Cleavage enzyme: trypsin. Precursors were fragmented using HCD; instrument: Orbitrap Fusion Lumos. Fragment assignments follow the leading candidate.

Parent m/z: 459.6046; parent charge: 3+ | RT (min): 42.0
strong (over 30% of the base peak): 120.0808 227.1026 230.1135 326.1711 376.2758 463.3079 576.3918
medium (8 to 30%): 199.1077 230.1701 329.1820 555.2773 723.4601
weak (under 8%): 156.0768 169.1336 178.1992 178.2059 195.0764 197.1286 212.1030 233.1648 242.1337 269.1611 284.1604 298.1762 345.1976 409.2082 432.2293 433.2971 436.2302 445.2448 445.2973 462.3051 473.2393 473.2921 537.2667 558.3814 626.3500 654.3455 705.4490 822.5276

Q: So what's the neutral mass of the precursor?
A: It is 1375.792 Da, since (m/z − 1.00728) × 3 gives that value.

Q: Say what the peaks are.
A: 376.2758 is y(1) | 463.3079 is y(2) | 576.3918 is y(3) | 723.4601 is y(4) | 822.5276 is y(5) | 230.1135 is b(2) | 329.1820 is b(3) | 555.2773 is b(5) | 654.3455 is b(6) | 445.2973 is y(2)-H2O | 558.3814 is y(3)-H2O | 705.4490 is y(4)-H2O | 212.1030 is b(2)-H2O | 409.2082 is b(4)-NH3 | 537.2667 is b(5)-H2O | 626.3500 is a(6) | 169.1336 is int. VP-CO | 197.1286 is int. VP | 199.1077 is int. PE-CO | 227.1026 is int. PE | 326.1711 is int. VPE | 473.2393 is int. PEVF | 120.0808 is imm F | 230.1701 is whole tag

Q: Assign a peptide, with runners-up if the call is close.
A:
  TQVPEVFLSK[+229.1629], secure

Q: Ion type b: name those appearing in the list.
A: b2, b3, b5 and b6.

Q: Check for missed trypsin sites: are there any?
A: There are none.

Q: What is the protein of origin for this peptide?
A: Vitamin D-binding protein (Gc, P21614), residues 354 to 363.